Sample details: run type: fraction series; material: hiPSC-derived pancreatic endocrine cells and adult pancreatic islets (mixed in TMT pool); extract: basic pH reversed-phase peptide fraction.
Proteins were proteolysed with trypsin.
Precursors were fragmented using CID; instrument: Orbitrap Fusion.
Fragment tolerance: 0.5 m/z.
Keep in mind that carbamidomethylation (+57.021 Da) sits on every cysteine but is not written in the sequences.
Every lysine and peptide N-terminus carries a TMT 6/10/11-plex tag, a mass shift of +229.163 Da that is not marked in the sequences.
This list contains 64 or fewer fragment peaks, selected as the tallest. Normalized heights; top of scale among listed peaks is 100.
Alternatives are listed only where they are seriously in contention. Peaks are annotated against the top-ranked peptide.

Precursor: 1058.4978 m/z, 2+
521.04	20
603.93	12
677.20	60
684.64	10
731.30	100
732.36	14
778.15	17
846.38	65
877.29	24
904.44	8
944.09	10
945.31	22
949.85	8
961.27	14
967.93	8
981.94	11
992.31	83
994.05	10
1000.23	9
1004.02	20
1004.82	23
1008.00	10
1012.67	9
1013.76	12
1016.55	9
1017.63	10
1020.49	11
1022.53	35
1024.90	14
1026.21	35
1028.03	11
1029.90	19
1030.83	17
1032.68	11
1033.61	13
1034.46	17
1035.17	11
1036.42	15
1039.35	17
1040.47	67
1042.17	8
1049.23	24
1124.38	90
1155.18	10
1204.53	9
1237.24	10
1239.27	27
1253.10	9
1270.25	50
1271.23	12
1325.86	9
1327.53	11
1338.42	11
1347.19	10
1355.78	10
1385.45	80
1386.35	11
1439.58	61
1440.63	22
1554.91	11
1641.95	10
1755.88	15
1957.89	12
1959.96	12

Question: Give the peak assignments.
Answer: 731.30 y6, 846.38 y7, 961.27 y8, 1124.38 y9, 1338.42 y11, 1439.58 y12, 677.20 b4, 778.15 b5, 877.29 b6, 992.31 b7, 1270.25 b9, 1385.45 b10, 1049.23 parent-H2O 2+, 732.36 y6 M+1, 1271.23 b9 M+1, 1386.35 b10 M+1, 1440.63 y12 M+1

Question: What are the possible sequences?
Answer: MNSDTVDYDDACLIVR
Certainty: 99%
Lower-ranked matches: n/a